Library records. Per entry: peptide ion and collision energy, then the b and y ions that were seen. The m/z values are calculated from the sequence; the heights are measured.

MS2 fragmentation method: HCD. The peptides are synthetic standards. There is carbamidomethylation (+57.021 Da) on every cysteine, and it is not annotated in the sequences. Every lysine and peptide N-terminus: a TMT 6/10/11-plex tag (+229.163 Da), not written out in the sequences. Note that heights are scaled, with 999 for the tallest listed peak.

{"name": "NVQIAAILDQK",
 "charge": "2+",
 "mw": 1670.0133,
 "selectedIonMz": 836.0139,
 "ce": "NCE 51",
 "data": [[344.213, 999, "b1+"], [376.276, 110, "y1+"], [443.282, 420, "b2+"], [504.334, 110, "y2+"], [571.340, 490, "b3+"], [619.361, 20, "y3+"], [684.424, 130, "b4+"], [732.445, 10, "y4+"], [755.461, 100, "b5+"], [826.498, 30, "b6+"]]}

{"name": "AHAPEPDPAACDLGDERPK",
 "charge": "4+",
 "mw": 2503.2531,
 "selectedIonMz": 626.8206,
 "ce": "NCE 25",
 "data": [[219.637, 20, "b2++"], [255.155, 40, "b3++"], [301.207, 10, "b1+"], [303.682, 50, "b4++"], [315.218, 10, "y3++"], [368.203, 569, "b5++"], [376.276, 10, "y1+"], [379.740, 230, "y4++"], [416.729, 60, "b6++"], [438.266, 140, "b2+"], [473.328, 30, "y2+"], [474.243, 799, "b7++"], [509.303, 440, "b3+"], [519.935, 529, "y12+++"], [522.306, 130, "y7++"], [558.288, 90, "b9++"], [579.819, 40, "y8++"], [590.628, 380, "y14+++"], [593.806, 60, "b10++"], [659.835, 130, "y9++"], [665.993, 110, "y16+++"], [689.672, 30, "y17+++"], [695.353, 220, "y10++"], [730.872, 110, "y11++"], [735.399, 440, "b5+"], [758.472, 30, "y4+"], [779.398, 999, "y12++"], [836.912, 100, "y13++"], [873.901, 50, "b15++"], [885.438, 400, "y14++"], [930.521, 10, "y6+"], [947.478, 200, "b7+"], [949.959, 20, "y15++"], [998.486, 10, "y16++"]]}

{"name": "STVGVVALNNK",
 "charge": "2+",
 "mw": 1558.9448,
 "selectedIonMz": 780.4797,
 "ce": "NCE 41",
 "data": [[317.202, 430, "b1+"], [376.276, 300, "y1+"], [418.250, 579, "b2+"], [490.319, 270, "y2+"], [517.318, 310, "b3+"], [574.340, 999, "b4+"], [604.362, 300, "y3+"], [673.408, 749, "b5+"], [717.446, 160, "y4+"], [772.477, 470, "b6+"], [788.483, 200, "y5+"], [843.514, 300, "b7+"], [887.551, 130, "y6+"], [956.598, 60, "b8+"], [1043.641, 80, "y8+"], [1070.641, 40, "b9+"]]}